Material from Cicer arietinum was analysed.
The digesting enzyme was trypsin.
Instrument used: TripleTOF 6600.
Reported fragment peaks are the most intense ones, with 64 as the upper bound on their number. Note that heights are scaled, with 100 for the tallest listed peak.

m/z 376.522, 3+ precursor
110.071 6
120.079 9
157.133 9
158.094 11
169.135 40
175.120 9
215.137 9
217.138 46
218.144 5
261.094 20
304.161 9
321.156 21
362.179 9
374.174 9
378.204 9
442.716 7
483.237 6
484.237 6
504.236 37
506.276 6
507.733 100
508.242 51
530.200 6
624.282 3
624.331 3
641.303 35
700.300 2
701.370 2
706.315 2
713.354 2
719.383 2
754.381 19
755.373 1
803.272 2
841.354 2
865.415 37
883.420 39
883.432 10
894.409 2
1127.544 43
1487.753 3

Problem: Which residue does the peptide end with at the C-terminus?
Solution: Arginine, written R.

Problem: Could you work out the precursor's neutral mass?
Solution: Multiplying (m/z − 1.00728) by 3 gives a neutral mass of 1126.544 Da.

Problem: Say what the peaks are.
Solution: y1 = 175.120, y2 = 304.161, y4 = 504.236, y5 = 641.303, y5²⁺ = 321.156, y6 = 754.381, y7 = 883.432, y8²⁺ = 507.733, b3 = 374.174, y1-NH3 = 158.094, y5-NH3 = 624.282, y7-H2O = 865.415, a2 = 217.138, prec = 1127.544, H immonium = 110.071, a2 isotope = 218.144

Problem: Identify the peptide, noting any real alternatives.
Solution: LMELHEAER - secure